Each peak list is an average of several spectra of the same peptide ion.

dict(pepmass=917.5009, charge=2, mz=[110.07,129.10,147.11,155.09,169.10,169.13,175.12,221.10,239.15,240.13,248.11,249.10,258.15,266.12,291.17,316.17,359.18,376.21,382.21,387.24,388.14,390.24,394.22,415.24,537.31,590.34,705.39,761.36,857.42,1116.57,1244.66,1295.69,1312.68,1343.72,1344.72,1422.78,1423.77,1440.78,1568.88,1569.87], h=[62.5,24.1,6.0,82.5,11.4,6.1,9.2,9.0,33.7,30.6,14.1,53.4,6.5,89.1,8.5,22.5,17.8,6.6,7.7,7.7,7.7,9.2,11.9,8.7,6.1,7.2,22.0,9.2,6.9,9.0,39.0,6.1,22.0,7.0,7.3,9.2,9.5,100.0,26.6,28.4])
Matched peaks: y1 169.10, y12 1244.66, y13 1343.72, y14 1440.78, y15 1568.88, b2 266.12, b3 394.22, b5 590.34, y14-H2O 1422.78, y14-NH3 1423.77, b2-H2O 248.11, b2-NH3 249.10, b3-H2O 376.21, Imm-H 110.07, y13 13C 1344.72, y15 13C 1569.87
Possible peptides:
- HQKPVPALNQPGGIVEK, carrying a sodium ion in place of a proton (+21.982 Da) at an undetermined site (90%)
Organism: Escherichia coli

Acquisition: Organism: Escherichia coli. Fragmentation mode: HCD.